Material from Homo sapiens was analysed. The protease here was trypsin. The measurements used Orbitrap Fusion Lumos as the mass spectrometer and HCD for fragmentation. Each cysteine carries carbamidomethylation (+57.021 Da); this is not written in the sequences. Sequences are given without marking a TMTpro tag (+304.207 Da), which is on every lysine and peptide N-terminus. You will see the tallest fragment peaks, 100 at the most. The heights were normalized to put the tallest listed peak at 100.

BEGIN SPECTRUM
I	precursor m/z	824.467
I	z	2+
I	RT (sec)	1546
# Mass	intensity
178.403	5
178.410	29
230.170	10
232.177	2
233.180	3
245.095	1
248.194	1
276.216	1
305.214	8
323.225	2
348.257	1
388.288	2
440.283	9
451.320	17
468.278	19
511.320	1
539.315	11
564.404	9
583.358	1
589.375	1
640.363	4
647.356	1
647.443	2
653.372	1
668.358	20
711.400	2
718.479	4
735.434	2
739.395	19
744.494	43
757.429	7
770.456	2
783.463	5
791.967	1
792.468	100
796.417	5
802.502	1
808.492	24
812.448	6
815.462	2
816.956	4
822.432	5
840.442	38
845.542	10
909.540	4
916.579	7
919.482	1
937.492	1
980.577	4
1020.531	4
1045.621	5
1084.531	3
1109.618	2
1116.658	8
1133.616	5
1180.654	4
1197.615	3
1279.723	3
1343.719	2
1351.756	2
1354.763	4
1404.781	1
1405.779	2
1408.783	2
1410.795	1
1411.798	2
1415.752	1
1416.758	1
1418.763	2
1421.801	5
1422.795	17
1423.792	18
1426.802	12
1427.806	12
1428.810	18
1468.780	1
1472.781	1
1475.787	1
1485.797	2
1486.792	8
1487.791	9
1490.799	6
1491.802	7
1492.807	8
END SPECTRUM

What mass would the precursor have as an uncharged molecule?
1646.919 Da, which is the difference m/z − 1.00728 multiplied by 2.

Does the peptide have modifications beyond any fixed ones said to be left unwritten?
Yep: oxidation on M7.

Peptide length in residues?
Residue count: 9.

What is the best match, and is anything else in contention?
YAEATPM[+15.9949]LK
Assignment confidence: 99%

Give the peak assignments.
451.320: y1, 564.404: y2, 808.492: y4, 909.540: y5, 980.577: y6, 1109.618: y7, 1180.654: y8, 468.278: b1, 539.315: b2, 668.358: b3, 739.395: b4, 840.442: b5, 937.492: b6, 1084.531: b7, 1197.615: b8, 647.443: y3-CH4SO, 744.494: y4-CH4SO, 845.542: y5-CH4SO, 916.579: y6-CH4SO, 1045.621: y7-CH4SO, 1116.658: y8-CH4SO, 822.432: b5-H2O, 919.482: b6-H2O, 1020.531: b7-CH4SO, 1133.616: b8-CH4SO, 440.283: a1, 511.320: a2, 640.363: a3, 711.400: a4, 812.448: a5, 792.468: parent-CH4SO 2+, 815.462: parent-H2O 2+, 305.214: cleaved tag

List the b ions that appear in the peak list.
b1, b2, b3, b4, b5, b6, b7 and b8.

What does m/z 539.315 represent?
For m/z 539.315, the assignment is b2: the first 2 residues (YA), charge 1+.

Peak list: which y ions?
y1, y2, y4, y5, y6, y7 and y8.